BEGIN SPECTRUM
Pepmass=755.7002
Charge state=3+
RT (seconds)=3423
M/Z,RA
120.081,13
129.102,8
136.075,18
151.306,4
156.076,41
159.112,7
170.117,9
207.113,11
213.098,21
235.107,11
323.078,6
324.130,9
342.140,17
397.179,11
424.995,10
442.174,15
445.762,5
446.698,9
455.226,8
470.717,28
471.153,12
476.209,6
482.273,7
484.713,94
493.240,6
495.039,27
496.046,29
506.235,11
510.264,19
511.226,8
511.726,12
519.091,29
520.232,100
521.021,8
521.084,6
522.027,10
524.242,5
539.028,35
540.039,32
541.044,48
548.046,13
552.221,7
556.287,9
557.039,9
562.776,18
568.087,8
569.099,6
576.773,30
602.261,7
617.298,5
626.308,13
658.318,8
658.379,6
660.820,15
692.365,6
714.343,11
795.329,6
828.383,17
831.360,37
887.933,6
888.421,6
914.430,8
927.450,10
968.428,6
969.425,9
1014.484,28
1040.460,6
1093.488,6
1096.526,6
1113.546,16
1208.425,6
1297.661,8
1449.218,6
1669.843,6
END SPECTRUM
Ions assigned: 156.08: y1, 213.10: y2, 342.14: y3, 455.23: y4, 714.34: y7, 828.38: y8, 927.45: y9, 1014.48: y10, 1113.55: y11, 1297.66: y13, 235.11: b2, 602.26: b5, 831.36: b8, 968.43: b9, 484.71: b9²⁺, 520.23: b10²⁺, 576.77: b11²⁺, 626.31: b12²⁺, 324.13: y3-H2O, 1096.53: y11-NH3, 887.93: y18-H2O²⁺, 511.23: b10-H2O²⁺, 617.30: b12-H2O²⁺, 660.82: b13-H2O²⁺, 207.11: a2, 120.08: imm F
Sequence: FSTHESAAHAIVSVNGTTIEGH
Estimated probability: 0.99
PTMs: none
Molecular formula: C97H149N29O34
Error: -1.5 ppm
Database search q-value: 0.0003
Neutral mass: 2264.079 Da
Termini: one end was not made by the enzyme

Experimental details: The sample was obtained from Homo sapiens. Experimental condition: strain: hTERT ipn02.3 2lambda Schwann cell line; material: cultured Schwann cells; genotype: NF2 knockout; clone: NF2 knockout clone 3; medium: DMEM with 10% fetal bovine serum; extract: multiplexed kinase inhibitor bead (MIB) enrichment. Enzymatic digestion was performed using trypsin. Instrument = Q Exactive HF; fragmentation = HCD.